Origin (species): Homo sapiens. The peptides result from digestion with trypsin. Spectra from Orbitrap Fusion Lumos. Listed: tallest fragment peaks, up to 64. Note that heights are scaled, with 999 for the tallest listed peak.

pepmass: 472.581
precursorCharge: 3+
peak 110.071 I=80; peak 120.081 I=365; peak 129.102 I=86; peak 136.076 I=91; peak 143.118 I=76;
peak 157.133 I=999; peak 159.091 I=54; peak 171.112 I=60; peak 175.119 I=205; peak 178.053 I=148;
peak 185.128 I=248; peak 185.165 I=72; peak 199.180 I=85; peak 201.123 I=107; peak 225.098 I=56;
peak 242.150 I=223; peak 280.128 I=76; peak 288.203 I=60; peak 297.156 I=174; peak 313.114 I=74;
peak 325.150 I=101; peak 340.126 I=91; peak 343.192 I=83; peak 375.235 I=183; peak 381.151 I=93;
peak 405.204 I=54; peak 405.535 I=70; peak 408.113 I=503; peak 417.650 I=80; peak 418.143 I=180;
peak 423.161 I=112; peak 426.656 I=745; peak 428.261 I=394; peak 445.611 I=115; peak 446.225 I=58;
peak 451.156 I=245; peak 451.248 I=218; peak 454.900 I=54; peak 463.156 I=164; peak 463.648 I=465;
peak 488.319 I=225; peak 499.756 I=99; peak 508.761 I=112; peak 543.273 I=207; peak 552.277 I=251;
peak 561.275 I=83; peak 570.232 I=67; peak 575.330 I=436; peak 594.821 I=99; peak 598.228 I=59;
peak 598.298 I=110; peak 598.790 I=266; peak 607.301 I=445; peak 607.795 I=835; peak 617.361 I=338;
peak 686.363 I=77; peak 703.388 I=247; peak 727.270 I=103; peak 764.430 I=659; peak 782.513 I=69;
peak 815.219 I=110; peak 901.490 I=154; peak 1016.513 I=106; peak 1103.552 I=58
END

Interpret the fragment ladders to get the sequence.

The precursor at m/z 472.581 with charge 3+ has a neutral mass of 1414.721 Da.

Take water plus a proton (19.018) as the start and read the y series from the C-terminus:
y1 175.119: +156.101 = R
y2 288.203: +113.084 = L/I
y3 375.235: +87.032 = S
y4 488.319: +113.084 = L/I
y5 617.361: +129.042 = E
y6 764.430: +147.069 = F
y7 901.490: +137.060 = H
y8 1016.513: +115.023 = possibly D
y9 1103.552: +87.039 = S
The whole peptide (MH+) lies 312.18 above the last y ion, matching an unresolved gap

That gives [312.18]S[115.023]HFELSLR; these steps do not settle the rest. Mass does not tell L from I, so L stands for either.

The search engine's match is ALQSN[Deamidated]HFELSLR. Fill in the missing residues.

Gap 312.18 -> ALQ (312.180)
Gap 115.023 -> N[Deamidated] (115.027)
Total: 1414.720 Da calculated, 1414.721 Da from the precursor.

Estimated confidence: secure
Explained peaks: {"y1": 175.119, "y2": 288.203, "y3": 375.235, "y4": 488.319, "y5": 617.361, "y6": 764.430, "y7": 901.490, "y7++": 451.248, "y8": 1016.513, "y8++": 508.761, "y9": 1103.552, "y9++": 552.277, "b2": 185.128, "y8-H2O++": 499.756, "y9-H2O++": 543.273, "y10-H2O++": 607.301, "y10-NH3++": 607.795, "a2": 157.133, "LS internal": 201.123, "LQ internal": 242.150, "SN[Deamidated]H internal": 340.126, "immonium H": 110.071, "immonium F": 120.081}